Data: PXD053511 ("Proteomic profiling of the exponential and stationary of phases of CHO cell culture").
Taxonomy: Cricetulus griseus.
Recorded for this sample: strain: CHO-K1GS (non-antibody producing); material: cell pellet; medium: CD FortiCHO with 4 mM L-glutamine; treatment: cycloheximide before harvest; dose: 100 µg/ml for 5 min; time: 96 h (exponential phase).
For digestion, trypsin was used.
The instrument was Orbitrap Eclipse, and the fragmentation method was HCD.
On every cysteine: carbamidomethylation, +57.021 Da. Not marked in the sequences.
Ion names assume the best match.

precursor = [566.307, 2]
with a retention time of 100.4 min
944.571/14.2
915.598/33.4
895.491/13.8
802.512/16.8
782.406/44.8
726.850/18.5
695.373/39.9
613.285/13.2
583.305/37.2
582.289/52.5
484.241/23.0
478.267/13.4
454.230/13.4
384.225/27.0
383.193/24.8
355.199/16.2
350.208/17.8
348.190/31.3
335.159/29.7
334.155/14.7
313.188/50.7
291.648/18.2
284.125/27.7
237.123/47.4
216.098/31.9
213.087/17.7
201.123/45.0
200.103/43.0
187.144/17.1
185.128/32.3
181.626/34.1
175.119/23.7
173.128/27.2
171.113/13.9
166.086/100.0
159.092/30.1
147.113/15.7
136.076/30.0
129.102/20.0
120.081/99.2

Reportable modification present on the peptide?
No.

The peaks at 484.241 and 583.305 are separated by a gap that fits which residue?
That is a gap of 99.064, so it matches valine (V) (residue mass 99.068).

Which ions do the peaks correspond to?
166.086 y1 +F | 237.123 y2 +A | 350.208 y3 +L | 478.267 y4 +Q | 201.123 b2 +LS | 484.241 b5 +PDA | 583.305 b6 +V | 782.406 b8 +AQ | 895.491 b9 +L | 173.128 a2 | 284.125 int PDA | 313.188 int AQL | 383.193 int PDAV | 384.225 int AQLA | 454.230 int PDAVA | 582.289 int PDAVAQ | 120.081 imm F

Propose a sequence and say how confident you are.
LSPDAVAQLAF
Probability correct: 0.99